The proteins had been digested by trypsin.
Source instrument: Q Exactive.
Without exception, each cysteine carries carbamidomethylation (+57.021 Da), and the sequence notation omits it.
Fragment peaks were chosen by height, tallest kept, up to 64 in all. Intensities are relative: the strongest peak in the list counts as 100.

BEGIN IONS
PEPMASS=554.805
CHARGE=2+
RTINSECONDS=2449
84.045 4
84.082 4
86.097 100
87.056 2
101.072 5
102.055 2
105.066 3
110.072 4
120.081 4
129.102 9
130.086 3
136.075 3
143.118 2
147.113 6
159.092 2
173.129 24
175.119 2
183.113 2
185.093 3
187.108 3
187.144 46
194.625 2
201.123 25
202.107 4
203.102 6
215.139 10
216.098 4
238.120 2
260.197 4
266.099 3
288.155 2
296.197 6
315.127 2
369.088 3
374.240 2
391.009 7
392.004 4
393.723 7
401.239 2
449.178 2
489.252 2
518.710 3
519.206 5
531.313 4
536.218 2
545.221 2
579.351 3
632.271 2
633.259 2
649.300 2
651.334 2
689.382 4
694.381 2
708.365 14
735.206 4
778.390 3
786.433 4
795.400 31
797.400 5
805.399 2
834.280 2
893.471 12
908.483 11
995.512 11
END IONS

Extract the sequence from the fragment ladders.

Precursor m/z = 554.805, charge = 2+, neutral mass = 1107.595 Da.

From a start of water plus a proton (19.018), the y ions read from the C-terminal end:
y1 147.113: +128.095 = K
y2 260.197: +113.084 = L/I
y3 374.240: +114.043 = N
y ion 708.365: +334.125 = a gap, not read here
y ion 795.400: +87.035 = S
y ion 908.483: +113.083 = L/I
y ion 995.512: +87.029 = S
From the final y ion to the whole peptide (MH+): 113.09 = L/I

b series from the N-terminal end, starting value H+ (1.007):
b2 201.123: +200.116 = possibly L/I + S, or T + V (order not shown)
b4 401.239: +200.116 = possibly L/I + S, or T + V (order not shown)

From these steps alone: LSLS[334.125]NLK. L = Leu or Ile.

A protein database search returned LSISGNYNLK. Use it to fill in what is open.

GNY accounts for the 334.125 gap (calc. 334.128).
The whole peptide comes to 1107.592 Da, against 1107.595 measured.

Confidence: 99%
Fragment assignments:
m/z 84.082: immonium K-NH3
m/z 86.097: immonium L/I
m/z 87.056: immonium N
m/z 129.102: y1-H2O+
m/z 130.086: y1-NH3+
m/z 136.075: immonium Y
m/z 147.113: y1+
m/z 173.129: a2+
m/z 183.113: b2-H2O+
m/z 201.123: b2+
m/z 260.197: y2+
m/z 288.155: internal SIS
m/z 296.197: b3-H2O+
m/z 374.240: y3+
m/z 401.239: b4+
m/z 449.178: internal GNYN
m/z 489.252: y9-H2O++
m/z 708.365: y6+
m/z 795.400: y7+
m/z 908.483: y8+
m/z 995.512: y9+